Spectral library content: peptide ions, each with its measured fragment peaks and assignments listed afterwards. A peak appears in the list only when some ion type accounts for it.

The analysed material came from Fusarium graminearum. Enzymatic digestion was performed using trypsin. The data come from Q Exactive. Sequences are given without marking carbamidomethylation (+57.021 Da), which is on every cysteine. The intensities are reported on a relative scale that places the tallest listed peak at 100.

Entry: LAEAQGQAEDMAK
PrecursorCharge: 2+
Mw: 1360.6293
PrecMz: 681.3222
masses: [185.129, 849.380, 157.134, 664.299, 314.172, 1048.476, 201.088, 960.413, 464.219, 977.438, 593.262, 349.192, 218.150, 1177.519, 311.136, 147.113, 272.125, 101.072, 200.104, 183.077, 102.056, 173.093, 129.103, 480.219, 792.360, 775.333, 130.087, 959.432, 1248.554, 186.088, 329.146, 1159.511, 316.114, 257.125, 400.184, 832.353, 774.349, 286.178, 575.257, 1031.441, 513.268, 296.161]
heights: [100.00, 85.94, 71.24, 38.60, 38.23, 35.89, 33.98, 32.06, 24.99, 19.15, 18.80, 18.73, 17.75, 16.74, 16.49, 15.30, 14.95, 14.92, 14.62, 14.12, 13.44, 13.01, 11.46, 11.10, 9.36, 8.78, 8.23, 7.66, 7.61, 7.03, 6.65, 6.21, 5.73, 4.89, 4.86, 4.83, 4.77, 4.30, 3.34, 3.11, 2.77, 2.73]
assignment: ["b2", "y8", "a2", "y6", "b3", "y10", "AE internal", "y9-17", "y4", "y9", "y5", "y3", "y2", "y11", "EAQ-18 internal", "y1", "AEA internal", "immonium Q", "AQ internal", "AE-18 internal", "immonium E", "AE-28 internal", "y1-18", "y9-18^2", "y7", "y7-17", "y1-17", "y9-18", "y12", "QG internal", "EAQ internal", "y11-18", "AED internal", "AQG internal", "AEAQ internal", "y8-17", "y7-18", "a3", "y5-18", "y10-17", "b5", "b3-18"]
Reliability: confident, 99%

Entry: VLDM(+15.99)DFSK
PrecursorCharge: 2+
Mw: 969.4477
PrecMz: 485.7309
masses: [72.082, 86.097, 185.165, 694.307, 758.306, 381.214, 234.145, 807.389, 378.098, 129.103, 871.387, 643.277, 213.160, 496.243, 84.082, 147.114, 579.281, 263.071, 120.081, 130.087, 497.170, 491.184, 436.201, 217.119, 235.108, 88.040, 216.134, 376.153, 525.169, 207.113]
heights: [100.00, 68.75, 57.47, 25.34, 24.16, 11.23, 11.10, 10.82, 10.20, 9.91, 9.78, 8.54, 8.36, 7.26, 7.20, 7.06, 7.05, 6.03, 4.56, 3.92, 3.69, 2.82, 2.28, 2.21, 1.94, 1.93, 1.77, 1.68, 1.67, 1.34]
assignment: ["immonium V", "immonium L/I", "a2", "y6-64", "y6", "y3", "y2", "y7-64", "DM(+15.99)D internal", "y1-18", "y7", "y5", "b2", "y4", "immonium K-17", "y1", "y5-64", "DM(+15.99) internal", "immonium F", "y1-17", "M(+15.99)DFS internal", "LDM(+15.99)D internal", "y7^2", "y2-17", "FS internal", "immonium D", "y2-18", "LDM(+15.99) internal", "DM(+15.99)DF internal", "FS-28 internal"]
Reliability: confident, 99%